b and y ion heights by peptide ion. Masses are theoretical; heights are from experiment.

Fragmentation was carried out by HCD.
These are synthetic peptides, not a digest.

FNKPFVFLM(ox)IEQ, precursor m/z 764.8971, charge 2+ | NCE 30
147.08; I=100 = y1 | 262.12; I=29 = b2
276.12; I=34 = y2 | 389.20; I=13 = y3
487.27; I=18 = b4 | 497.28; I=16 = b8(2+)
536.24; I=18 = y4 | 570.80; I=26 = b9(2+)
634.33; I=13 = b5 | 733.40; I=50 = b6
880.47; I=34 = b7 | 993.56; I=32 = b8
1139.58; I=16 = y9 | 1140.59; I=55 = b9
1253.68; I=16 = b10 | 1267.68; I=21 = y10

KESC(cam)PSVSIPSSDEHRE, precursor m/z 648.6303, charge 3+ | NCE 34
148.06; I=1 = y1 | 258.14; I=3 = b2
304.16; I=5 = y2 | 343.15; I=1 = y5(2+)
345.15; I=7 = b6(2+) | 386.66; I=4 = y6(2+)
430.18; I=8 = y7(2+) | 438.20; I=8 = b8(2+)
441.22; I=23 = y3 | 478.71; I=64 = y8(2+)
505.21; I=14 = b4 | 535.25; I=2 = y9(2+)
570.26; I=18 = y4 | 685.29; I=7 = y5
689.29; I=11 = b6 | 772.32; I=21 = y6
788.36; I=13 = b7 | 859.35; I=40 = y7
875.39; I=25 = b8 | 956.41; I=100 = y8
988.48; I=8 = b9 | 1069.49; I=2 = y9
1156.52; I=4 = y10

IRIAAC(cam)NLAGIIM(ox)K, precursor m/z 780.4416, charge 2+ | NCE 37
147.11; I=35 = y1 | 294.15; I=46 = y2
400.22; I=9 = b7(2+) | 407.23; I=14 = y3
456.76; I=12 = b8(2+) | 492.28; I=5 = b9(2+)
520.79; I=7 = b10(2+) | 525.35; I=6 = b5
577.34; I=8 = y5 | 685.38; I=8 = b6
799.42; I=34 = b7 | 912.51; I=14 = b8
983.55; I=16 = b9 | 1040.57; I=100 = b10
1153.65; I=46 = b11 | 1266.74; I=18 = b12

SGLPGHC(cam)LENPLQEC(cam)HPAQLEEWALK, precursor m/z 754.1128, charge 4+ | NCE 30
145.06; I=5 = b2 | 147.11; I=39 = y1
258.14; I=36 = b3 | 260.20; I=41 = y2
331.23; I=23 = y3 | 517.31; I=11 = y4
533.24; I=28 = b10(2+) | 581.77; I=23 = b11(2+)
592.82; I=33 = y10(2+) | 646.36; I=8 = y5
650.32; I=79 = y16(3+) | 661.35; I=23 = y11(2+)
709.31; I=11 = b7 | 741.36; I=30 = y12(2+)
805.89; I=38 = y13(2+) | 822.39; I=11 = b8
869.91; I=85 = y14(2+) | 888.48; I=25 = y7
919.44; I=100 = y23(3+) | 926.46; I=48 = y15(2+)
951.44; I=59 = b9 | 974.98; I=97 = y16(2+)
1016.54; I=11 = y8 | 1032.00; I=13 = y17(2+)
1065.48; I=77 = b10 | 1087.58; I=13 = y9
1184.63; I=92 = y10

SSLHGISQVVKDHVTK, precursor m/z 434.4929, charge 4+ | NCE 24
147.11; I=13 = y1 | 174.12; I=2 = y3(2+)
175.07; I=19 = b2 | 242.65; I=3 = y4(2+)
248.16; I=15 = y2 | 276.16; I=3 = y7(3+)
298.16; I=4 = b6(2+) | 300.16; I=1 = y5(2+)
309.19; I=6 = y8(3+) | 341.68; I=6 = b7(2+)
347.23; I=4 = y3 | 351.87; I=2 = y9(3+)
364.21; I=11 = y6(2+) | 380.88; I=16 = y10(3+)
405.71; I=8 = b8(2+) | 413.74; I=53 = y7(2+)
437.59; I=11 = y12(3+) | 455.24; I=3 = b9(2+)
463.28; I=53 = y8(2+) | 463.58; I=6 = b13(3+)
482.24; I=8 = b5 | 483.27; I=70 = y13(3+)
484.29; I=11 = y4 | 496.60; I=1 = b14(3+)
520.97; I=85 = y14(3+) | 527.31; I=15 = y9(2+)
530.29; I=8 = b15(3+) | 549.98; I=100 = y15(3+)
570.82; I=35 = y10(2+) | 595.32; I=22 = b6
599.31; I=13 = y5 | 626.34; I=2 = b12(2+)
627.36; I=3 = y11(2+) | 655.88; I=24 = y12(2+)
682.35; I=9 = b7 | 694.87; I=8 = b13(2+)
724.40; I=4 = y13(2+) | 727.41; I=13 = y6
810.41; I=10 = b8 | 826.48; I=4 = y7
909.48; I=2 = b9 | 925.55; I=1 = y8

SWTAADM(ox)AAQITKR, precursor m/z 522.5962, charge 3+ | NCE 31
175.12; I=16 = y1 | 259.18; I=1 = y4(2+)
274.12; I=52 = b2 | 303.21; I=4 = y2
358.72; I=2 = y6(2+) | 375.17; I=5 = b3
394.24; I=3 = y7(2+) | 404.26; I=15 = y3
467.76; I=15 = y8(2+) | 517.35; I=12 = y4
525.27; I=20 = y9(2+) | 560.79; I=39 = y10(2+)
596.31; I=40 = y11(2+) | 645.40; I=18 = y5
646.84; I=100 = y12(2+) | 716.44; I=18 = y6
739.87; I=1 = y13(2+) | 787.48; I=14 = y7
934.51; I=3 = y8 | 1049.54; I=5 = y9
1120.58; I=3 = y10

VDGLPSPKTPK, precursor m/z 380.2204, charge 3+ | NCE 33
147.11; I=14 = y1 | 215.10; I=20 = b2
244.17; I=44 = y2 | 272.12; I=10 = b3
285.68; I=16 = y5(2+) | 329.20; I=9 = y6(2+)
345.21; I=28 = y3 | 377.73; I=69 = y7(2+)
385.21; I=1 = b4 | 434.27; I=2 = y8(2+)
462.78; I=2 = y9(2+) | 473.31; I=5 = y4
520.29; I=3 = y10(2+) | 570.36; I=100 = y5
657.39; I=40 = y6 | 754.45; I=96 = y7

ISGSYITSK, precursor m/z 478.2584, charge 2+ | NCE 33
147.11; I=11 = y1 | 201.12; I=21 = b2
234.14; I=21 = y2 | 335.19; I=67 = y3
345.18; I=1 = b4 | 378.20; I=4 = y7(2+)
448.28; I=23 = y4 | 508.24; I=8 = b5
611.34; I=12 = y5 | 698.37; I=8 = y6
755.39; I=48 = y7 | 842.43; I=100 = y8

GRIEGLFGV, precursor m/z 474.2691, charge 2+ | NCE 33
118.09; I=36 = y1 | 175.11; I=71 = y2
214.13; I=5 = b2 | 322.18; I=11 = y3
327.21; I=2 = b3 | 456.26; I=14 = b4
513.28; I=25 = b5 | 626.36; I=100 = b6
773.43; I=56 = b7 | 830.45; I=48 = b8

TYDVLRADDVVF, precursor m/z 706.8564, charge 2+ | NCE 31
166.09; I=34 = y1 | 265.12; I=10 = b2
265.15; I=26 = y2 | 380.15; I=10 = b3
479.21; I=2 = b4 | 525.25; I=15 = b9(2+)
574.78; I=3 = b10(2+) | 748.40; I=4 = b6
821.42; I=3 = y7 | 934.46; I=8 = b8
1033.57; I=3 = y9 | 1049.49; I=79 = b9
1148.56; I=100 = b10 | 1247.63; I=20 = b11